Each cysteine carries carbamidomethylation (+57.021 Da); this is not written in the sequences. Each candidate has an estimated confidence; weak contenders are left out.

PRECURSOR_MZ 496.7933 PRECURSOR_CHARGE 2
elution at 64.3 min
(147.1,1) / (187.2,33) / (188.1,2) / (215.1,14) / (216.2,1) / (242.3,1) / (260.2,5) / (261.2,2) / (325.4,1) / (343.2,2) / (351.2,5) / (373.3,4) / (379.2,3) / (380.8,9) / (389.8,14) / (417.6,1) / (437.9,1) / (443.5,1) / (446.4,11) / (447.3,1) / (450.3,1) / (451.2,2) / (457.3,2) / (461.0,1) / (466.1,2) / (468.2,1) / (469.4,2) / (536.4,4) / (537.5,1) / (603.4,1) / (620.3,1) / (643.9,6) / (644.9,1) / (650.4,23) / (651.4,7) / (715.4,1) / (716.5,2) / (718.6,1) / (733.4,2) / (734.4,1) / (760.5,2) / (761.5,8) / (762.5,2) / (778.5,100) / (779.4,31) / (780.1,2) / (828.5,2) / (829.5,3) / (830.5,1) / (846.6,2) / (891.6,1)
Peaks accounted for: [(260.2, "y2 +LK"), (373.3, "y3 +L"), (536.4, "y4 +Y"), (650.4, "y5 +N"), (778.5, "y6 +Q"), (389.8, "y6 2+"), (446.4, "y7 2+ +L"), (215.1, "b2 +TL"), (846.6, "b7"), (761.5, "y6-NH3"), (829.5, "b7-NH3"), (187.2, "a2"), (537.5, "y4 M+1"), (651.4, "y5 M+1"), (762.5, "y6-NH3 M+1"), (779.4, "y6 M+1"), (830.5, "b7-NH3 M+1")]
Interpretation: TLQNYLLK (near certain)
Modified residues: none | Monoisotopic mass: 991.5702 Da | Intensity explained: 80% | Bonds covered: 7 of 7 | From protein: DNA-directed RNA polymerase subunit beta' (rpoC, Q5ZZS2) | Protein's organism: Mesomycoplasma hyopneumoniae

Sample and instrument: Species in the dataset: Mesomycoplasma hyopneumoniae 232 and Mycoplasma feriruminatoris. Recorded for this sample: strain: 232; material: cells; medium: Hayflick medium without glucose with 0.5% sodium pyruvate; time: 48 h growth. Protein cleavage by trypsin. Fragmentation by CID; spectra measured on LTQ Orbitrap Velos. MS2 resolution: low (0.5 m/z tolerance).